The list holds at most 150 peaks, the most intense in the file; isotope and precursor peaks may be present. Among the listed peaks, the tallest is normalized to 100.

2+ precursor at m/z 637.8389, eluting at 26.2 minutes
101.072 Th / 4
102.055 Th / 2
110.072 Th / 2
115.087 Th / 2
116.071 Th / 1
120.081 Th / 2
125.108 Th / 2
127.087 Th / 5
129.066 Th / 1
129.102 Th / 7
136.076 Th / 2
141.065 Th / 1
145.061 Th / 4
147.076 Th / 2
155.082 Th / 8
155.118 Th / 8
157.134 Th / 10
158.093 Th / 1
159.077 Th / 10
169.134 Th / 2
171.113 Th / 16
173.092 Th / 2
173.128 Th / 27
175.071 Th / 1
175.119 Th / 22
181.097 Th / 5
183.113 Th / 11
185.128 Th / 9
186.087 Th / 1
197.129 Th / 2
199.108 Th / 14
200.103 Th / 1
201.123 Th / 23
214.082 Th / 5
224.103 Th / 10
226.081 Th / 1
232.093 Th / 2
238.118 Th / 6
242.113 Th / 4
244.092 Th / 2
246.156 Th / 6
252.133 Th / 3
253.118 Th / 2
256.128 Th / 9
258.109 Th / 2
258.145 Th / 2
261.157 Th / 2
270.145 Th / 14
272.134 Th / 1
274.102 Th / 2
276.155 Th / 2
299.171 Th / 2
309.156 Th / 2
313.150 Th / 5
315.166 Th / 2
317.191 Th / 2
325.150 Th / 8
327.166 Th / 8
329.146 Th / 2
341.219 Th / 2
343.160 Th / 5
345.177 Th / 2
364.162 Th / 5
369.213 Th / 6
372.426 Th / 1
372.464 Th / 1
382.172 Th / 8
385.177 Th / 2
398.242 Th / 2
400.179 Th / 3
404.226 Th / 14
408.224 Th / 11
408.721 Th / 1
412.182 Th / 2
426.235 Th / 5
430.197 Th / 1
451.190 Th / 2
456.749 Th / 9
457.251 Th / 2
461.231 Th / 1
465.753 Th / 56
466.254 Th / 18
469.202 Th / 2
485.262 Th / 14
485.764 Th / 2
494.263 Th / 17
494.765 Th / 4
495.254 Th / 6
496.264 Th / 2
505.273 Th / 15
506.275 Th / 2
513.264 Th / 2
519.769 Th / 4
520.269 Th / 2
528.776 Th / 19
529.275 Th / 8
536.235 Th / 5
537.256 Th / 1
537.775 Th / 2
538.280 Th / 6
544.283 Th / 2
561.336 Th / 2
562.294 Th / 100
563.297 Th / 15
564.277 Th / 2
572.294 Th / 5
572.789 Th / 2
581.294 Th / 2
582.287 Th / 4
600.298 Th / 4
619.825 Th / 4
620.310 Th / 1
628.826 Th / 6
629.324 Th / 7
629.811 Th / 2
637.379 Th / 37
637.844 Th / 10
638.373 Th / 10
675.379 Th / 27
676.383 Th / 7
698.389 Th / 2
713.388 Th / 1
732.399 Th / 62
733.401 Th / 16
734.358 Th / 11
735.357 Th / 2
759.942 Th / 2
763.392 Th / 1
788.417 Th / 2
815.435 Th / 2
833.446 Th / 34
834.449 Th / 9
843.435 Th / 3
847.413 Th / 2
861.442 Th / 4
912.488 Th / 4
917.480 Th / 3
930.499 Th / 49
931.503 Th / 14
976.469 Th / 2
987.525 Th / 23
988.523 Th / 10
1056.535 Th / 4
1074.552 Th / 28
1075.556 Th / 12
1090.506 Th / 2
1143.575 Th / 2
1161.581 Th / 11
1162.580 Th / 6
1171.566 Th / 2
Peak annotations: y1 +R = 175.119; y2 +A = 246.156; y3 +A = 317.191; y4 +S = 404.226; y5 +T = 505.273; y6 +G = 562.294; y7 +L = 675.379; y8 +G = 732.399; y9 +T = 833.446; y10 +P = 930.499; y10^2+ = 465.753; y11 +G = 987.525; y11^2+ = 494.263; y12 +S = 1074.552; y12^2+ = 537.775; y13 +S = 1161.581; y13^2+ = 581.294; b2 +LS = 201.123; b4 +SG = 345.177; b7 +PTG = 600.298; b8 +L = 713.388; y1-17 = 158.093; y6-18 = 544.283; y9-18 = 815.435; y9-18^2+ = 408.224; y10-18 = 912.488; y10-18^2+ = 456.749; y11-18^2+ = 485.262; y12-18 = 1056.535; y12-18^2+ = 528.776; y13-18 = 1143.575; y13-18^2+ = 572.294; b2-18 = 183.113; b3-18 = 270.145; b4-18 = 327.166; b7-18 = 582.287; a2 = 173.128; precursor-18^2+ = 628.826; precursor-17^2+ = 629.324; int GP-28 = 127.087; int TG-18 = 141.065; int SG = 145.061; int SS-28 = 147.076; int GP = 155.082; int TG = 159.077; int GL = 171.113; int SS = 175.071; int PT-18 = 181.097; int PT = 199.108; int SSG-18 = 214.082; int SGP-18 = 224.103; int SSG = 232.093; int GPT-18 = 238.118; int SGP = 242.113; int GPT = 256.128; int GPTG = 313.150; int SSGP = 329.146; int SGPT = 343.160; int PTGL = 369.213; int PTGLG = 426.235; y9-18^2+ isotope = 408.721; y10-18^2+ isotope = 457.251; y10^2+ isotope = 466.254; y11-18^2+ isotope = 485.764; y11^2+ isotope = 494.765; y5 isotope = 506.275; y12-18^2+ isotope = 529.275; y6 isotope = 563.297; y7 isotope = 676.383; y8 isotope = 733.401; y9 isotope = 834.449; y10 isotope = 931.503; y11 isotope = 988.523; y12 isotope = 1075.556; y13 isotope = 1162.580
Proposed sequence: LSSGPTGLGTSAAR
Reliability: very high
PTMs: none
Elemental formula: C52H91N17O20
Theoretical neutral mass: 1273.6626 Da
Explained intensity: 77%
Bonds covered: 13 of 13
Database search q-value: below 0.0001
Protein match: Terpene synthase (MXAN_6247, Q1CYZ7)
Species: Myxococcus xanthus
Stretches of unproven order: none

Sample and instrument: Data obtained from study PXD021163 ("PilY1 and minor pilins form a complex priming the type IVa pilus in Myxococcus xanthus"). Organism(s): Myxococcus xanthus DK 1622. Sample conditions: strain: DK1622 derivative. enzyme=trypsin. Which instrument? Q Exactive.